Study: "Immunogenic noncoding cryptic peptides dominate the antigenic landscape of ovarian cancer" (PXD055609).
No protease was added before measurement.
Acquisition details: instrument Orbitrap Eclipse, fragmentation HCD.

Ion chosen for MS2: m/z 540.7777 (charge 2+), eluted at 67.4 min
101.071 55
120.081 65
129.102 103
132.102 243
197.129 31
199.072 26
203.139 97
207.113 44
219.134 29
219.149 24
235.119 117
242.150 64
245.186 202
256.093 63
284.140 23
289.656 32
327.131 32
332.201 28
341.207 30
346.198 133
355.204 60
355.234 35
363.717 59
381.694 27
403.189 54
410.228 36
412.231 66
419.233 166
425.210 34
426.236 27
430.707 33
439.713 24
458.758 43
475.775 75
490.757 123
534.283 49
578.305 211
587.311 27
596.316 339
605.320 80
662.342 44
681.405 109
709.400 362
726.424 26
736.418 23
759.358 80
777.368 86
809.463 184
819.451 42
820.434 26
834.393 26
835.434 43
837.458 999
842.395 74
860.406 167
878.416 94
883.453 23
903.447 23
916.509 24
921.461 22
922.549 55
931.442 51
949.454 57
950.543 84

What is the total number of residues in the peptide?
Residues: 10.

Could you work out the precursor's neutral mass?
That works out to 1079.541 Da: (m/z − 1.00728) × 2.

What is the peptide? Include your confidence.
HPWIAGDTAL
Match confidence: confident, 99%

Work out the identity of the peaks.
132.102 is y(1)+ | 860.406 is b(8)-H2O+ | 235.119 is b(2)+ | 203.139 is y(2)+ | 878.416 is b(8)+ | 777.368 is b(7)+ | 605.320 is b(5)+ | 759.358 is b(7)-H2O+ | 242.150 is int(IAG) | 949.454 is b(9)+ | 403.189 is b(3)-H2O+ | 931.442 is b(9)-H2O+ | 534.283 is b(4)+ | 662.342 is b(6)+ | 430.707 is b(8)-H2O++ | 587.311 is b(5)-H2O+ | 439.713 is b(8)++ | 921.461 is a(9)+

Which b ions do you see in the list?
b2, b4, b5, b6, b7, b8 and b9.

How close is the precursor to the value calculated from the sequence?
Calculated m/z: 540.7773; error: +0.8 ppm.

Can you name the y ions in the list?
y1 and y2.